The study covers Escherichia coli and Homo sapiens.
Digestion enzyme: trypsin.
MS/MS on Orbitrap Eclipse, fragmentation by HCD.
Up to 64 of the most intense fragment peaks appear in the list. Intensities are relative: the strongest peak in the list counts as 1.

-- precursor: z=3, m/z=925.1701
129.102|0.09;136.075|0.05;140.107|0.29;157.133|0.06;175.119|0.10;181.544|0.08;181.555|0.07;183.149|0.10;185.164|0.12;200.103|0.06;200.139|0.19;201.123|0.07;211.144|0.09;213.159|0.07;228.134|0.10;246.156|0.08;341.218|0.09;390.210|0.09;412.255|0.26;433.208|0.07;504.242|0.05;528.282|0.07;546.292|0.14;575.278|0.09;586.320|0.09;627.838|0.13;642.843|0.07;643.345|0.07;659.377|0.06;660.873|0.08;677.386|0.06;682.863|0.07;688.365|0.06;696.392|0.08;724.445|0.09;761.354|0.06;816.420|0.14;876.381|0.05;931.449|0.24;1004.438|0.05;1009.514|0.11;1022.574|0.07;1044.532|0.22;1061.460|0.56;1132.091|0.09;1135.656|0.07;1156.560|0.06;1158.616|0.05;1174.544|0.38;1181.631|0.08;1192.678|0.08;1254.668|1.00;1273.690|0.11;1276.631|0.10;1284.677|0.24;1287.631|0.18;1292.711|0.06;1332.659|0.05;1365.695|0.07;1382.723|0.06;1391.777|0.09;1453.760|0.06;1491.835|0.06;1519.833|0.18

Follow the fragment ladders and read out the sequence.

The precursor's neutral mass is 2772.488 Da, given m/z 925.1701 and charge 3+.

With water plus a proton (19.018) as the starting point, the y ladder from the C-terminus reads:
y1 175.119: +156.101 = R
y2 246.156: +71.037 = A
y4 504.242: +258.086 = a gap consistent with E + E
y5 575.278: +71.036 = A
y6 688.365: +113.087 = L/I
y7 816.420: +128.055 = Q
y8 931.449: +115.029 = D
y9 1044.532: +113.083 = L/I
y11 1254.668: +210.136 = maybe L/I + P; order not shown
y12 1382.723: +128.055 = Q
y13 1453.760: +71.037 = A
MH+ exceeds the last y ion by 1319.74, corresponding to a gap of unknown composition

Stepping through the b ions from the N-terminus, beginning from a proton (1.007):
b2 228.134: +227.127 = maybe A + R, or L/I + N, or Q + V; order not shown
b 412.255: +184.121 = maybe A + L/I; order not shown
b 724.445: +312.190 = a gap consistent with R + R
b 1022.574: +298.129 = a gap of unknown composition
b 1135.656: +113.082 = L/I
b 1192.678: +57.022 = G
b 1391.777: +199.099 = maybe A + Q; order not shown
b 1519.833: +128.056 = Q

Across the two ladders, b 1192.678 to the complement of y 1453.760: 128.07 = Q

Sequence with mass gaps: <gap 227.127><gap 184.121><gap 312.190><gap 298.129>LGQAQ<gap 210.136>LDQLA<gap 258.086>AR. I and L are not distinguished.

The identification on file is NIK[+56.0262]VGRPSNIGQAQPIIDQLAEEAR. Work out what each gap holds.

227.127: NI, 227.127 by calculation
184.121: K[+56.0262], 184.121 by calculation
312.190: VGR, 312.191 by calculation
298.129: PSN, 298.128 by calculation
210.136: PI, 210.137 by calculation
258.086: EE, 258.085 by calculation
Peptide mass: 2772.488 Da (calculated).

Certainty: 0.90
Fragment matches: 175.119: y1 | 183.149: int PI-CO | 200.103: int QA | 200.139: a2 | 211.144: int PI | 228.134: b2 | 246.156: y2 | 341.218: int K[+56.0262]VG | 412.255: b3 | 504.242: y4 | 575.278: y5 | 627.838: y11^2 | 660.873: b12^2 | 682.863: y12-H2O^2 | 688.365: y6 | 696.392: b13^2 | 724.445: b6 | 816.420: y7 | 931.449: y8 | 1022.574: b9 | 1044.532: y9 | 1132.091: y21^2 | 1135.656: b10 | 1181.631: y22^2 | 1192.678: b11 | 1254.668: y11 | 1273.690: y23^2 | 1365.695: y12-NH3 | 1382.723: y12 | 1391.777: b13 | 1453.760: y13 | 1491.835: a14 | 1519.833: b14